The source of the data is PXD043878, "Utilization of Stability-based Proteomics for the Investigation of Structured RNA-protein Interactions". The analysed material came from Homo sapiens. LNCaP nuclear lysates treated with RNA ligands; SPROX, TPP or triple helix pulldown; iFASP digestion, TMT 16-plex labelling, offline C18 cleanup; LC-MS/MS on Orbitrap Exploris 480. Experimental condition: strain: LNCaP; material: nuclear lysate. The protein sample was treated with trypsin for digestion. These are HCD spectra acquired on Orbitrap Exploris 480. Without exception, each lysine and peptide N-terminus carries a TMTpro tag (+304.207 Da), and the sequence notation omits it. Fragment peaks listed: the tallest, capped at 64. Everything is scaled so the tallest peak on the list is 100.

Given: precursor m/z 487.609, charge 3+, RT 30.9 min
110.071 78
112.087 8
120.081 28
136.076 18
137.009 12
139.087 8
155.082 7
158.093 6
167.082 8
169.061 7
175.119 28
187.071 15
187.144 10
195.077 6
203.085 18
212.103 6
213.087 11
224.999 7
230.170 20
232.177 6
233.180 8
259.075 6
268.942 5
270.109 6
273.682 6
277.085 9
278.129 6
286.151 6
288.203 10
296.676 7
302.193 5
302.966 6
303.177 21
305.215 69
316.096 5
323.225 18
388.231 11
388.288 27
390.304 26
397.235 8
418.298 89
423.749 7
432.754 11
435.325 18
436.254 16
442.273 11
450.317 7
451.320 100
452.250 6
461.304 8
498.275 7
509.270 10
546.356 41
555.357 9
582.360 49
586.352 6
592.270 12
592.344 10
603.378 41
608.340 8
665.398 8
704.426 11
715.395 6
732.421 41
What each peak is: y1 +K = 451.320; y2 +M = 582.360; b1 +L = 418.298; b2 +Q = 546.356; b3 +G = 603.378; b4 +E = 732.421; y3-CH4SO = 665.398; b3-NH3 = 586.352; b4-NH3 = 715.395; a1 = 390.304; a4 = 704.426; cleaved tag = 305.215
Top hit: LQGEM[Oxidation]MK
Match confidence: 0.98
Also possible: none
Modified residues: oxidation on M5; Monoisotopic mass: 1459.8024 Da; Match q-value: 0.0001; From protein: Vesicle-associated membrane protein-associated protein A (VAPA, Q9P0L0)